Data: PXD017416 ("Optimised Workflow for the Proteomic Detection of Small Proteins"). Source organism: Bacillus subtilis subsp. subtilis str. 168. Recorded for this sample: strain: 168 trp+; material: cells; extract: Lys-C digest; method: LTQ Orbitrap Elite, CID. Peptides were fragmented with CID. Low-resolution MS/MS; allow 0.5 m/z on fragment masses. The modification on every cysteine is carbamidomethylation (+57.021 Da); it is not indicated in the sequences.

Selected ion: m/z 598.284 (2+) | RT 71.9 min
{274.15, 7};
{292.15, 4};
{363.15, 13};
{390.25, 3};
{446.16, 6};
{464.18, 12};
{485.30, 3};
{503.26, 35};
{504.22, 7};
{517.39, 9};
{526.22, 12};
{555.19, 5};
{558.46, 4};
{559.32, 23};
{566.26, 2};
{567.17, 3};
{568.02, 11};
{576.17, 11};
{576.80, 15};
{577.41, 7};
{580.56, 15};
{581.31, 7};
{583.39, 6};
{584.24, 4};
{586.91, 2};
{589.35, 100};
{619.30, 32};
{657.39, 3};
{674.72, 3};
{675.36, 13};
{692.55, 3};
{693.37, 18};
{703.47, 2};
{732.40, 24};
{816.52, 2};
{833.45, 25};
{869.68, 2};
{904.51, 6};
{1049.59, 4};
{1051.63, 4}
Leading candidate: (carb)-TFATLDNNEK (90%)
Monoisotopic mass: 1194.5517 Da
Matched intensity: 62%
Backbone bonds with an ion: 8 of 9
Observed mass: 1194.553 Da
Order not fixed by the main ion series: N8-E9
Annotated peaks:
m/z 390.25: y3
m/z 619.30: y5
m/z 732.40: y6
m/z 833.45: y7
m/z 904.51: y8
m/z 1051.63: y9
m/z 526.22: y9^2+
m/z 292.15: b2
m/z 363.15: b3
m/z 464.18: b4
m/z 692.55: b6
m/z 1049.59: b9
m/z 816.52: y7-17
m/z 517.39: y9-18^2+
m/z 274.15: b2-18
m/z 446.16: b4-18
m/z 559.32: b5-18
m/z 589.35: parent-18^2+